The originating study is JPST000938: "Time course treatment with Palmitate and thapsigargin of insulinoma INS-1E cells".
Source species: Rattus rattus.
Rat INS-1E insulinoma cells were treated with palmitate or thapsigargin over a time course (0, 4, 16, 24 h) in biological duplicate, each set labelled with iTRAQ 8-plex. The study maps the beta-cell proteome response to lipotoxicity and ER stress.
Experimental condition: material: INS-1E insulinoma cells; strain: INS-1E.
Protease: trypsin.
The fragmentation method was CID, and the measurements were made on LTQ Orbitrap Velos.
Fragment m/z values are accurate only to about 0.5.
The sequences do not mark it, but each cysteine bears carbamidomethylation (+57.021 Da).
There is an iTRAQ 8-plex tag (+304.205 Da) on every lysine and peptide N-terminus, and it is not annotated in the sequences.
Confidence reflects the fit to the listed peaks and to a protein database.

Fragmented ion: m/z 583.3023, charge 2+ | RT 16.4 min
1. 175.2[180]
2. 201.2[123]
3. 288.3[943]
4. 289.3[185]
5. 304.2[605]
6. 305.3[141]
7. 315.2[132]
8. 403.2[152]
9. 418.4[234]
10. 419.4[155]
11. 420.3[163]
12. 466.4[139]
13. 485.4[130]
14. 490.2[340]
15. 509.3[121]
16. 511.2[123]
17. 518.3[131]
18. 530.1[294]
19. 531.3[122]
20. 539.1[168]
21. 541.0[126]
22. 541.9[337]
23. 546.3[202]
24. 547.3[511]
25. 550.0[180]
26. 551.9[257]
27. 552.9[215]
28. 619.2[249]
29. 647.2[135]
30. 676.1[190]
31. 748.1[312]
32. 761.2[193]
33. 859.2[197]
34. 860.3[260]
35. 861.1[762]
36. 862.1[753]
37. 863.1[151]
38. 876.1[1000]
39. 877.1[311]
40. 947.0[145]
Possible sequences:
1. LEEGEER: 90%
2. LEEEADR: 5%
Modified residues: only the fixed ones
Chemical formula: C41[13C]7H80N13[15N]O19
Precursor mass error: -2.5 ppm
Matched intensity: 22%
Observed mass: 1164.590 Da
Stretches of unproven order: G4-E5
Identified fragments (first sequence):
175.2 y1
304.2 y2
418.4 b1
490.2 y4
547.3 b2
619.2 y5
748.1 y6